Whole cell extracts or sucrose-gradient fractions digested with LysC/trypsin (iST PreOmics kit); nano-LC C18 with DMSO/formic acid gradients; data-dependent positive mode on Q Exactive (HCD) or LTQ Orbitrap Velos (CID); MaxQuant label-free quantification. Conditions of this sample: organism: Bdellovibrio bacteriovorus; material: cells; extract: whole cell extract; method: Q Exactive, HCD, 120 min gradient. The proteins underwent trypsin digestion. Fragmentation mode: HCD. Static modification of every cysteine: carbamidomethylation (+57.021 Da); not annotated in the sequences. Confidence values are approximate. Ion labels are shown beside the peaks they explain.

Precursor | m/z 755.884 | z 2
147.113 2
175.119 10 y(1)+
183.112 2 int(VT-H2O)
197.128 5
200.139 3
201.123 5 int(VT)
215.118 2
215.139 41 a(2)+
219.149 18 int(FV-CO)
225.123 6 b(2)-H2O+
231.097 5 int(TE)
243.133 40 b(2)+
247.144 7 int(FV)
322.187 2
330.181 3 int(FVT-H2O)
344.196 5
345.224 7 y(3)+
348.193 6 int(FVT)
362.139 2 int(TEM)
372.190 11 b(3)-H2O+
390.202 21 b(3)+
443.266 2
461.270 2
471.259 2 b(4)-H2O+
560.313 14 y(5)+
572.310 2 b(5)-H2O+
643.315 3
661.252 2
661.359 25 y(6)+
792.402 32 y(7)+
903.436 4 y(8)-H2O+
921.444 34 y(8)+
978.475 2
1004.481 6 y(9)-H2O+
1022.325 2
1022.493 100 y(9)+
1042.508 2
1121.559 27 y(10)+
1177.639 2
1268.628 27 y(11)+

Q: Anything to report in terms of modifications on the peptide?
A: Nope.

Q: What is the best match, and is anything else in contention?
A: EIFVTEMTSQGLR, probability 99%

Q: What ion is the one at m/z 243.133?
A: The peak at m/z 243.133 belongs to b(2)+, i.e. the first 2 residues (EI), charge 1+.

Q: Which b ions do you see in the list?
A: b2 and b3.

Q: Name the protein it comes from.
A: TolB protein (Bd0632, Q6MQ52, Bdellovibrio bacteriovorus), residues 571 to 583.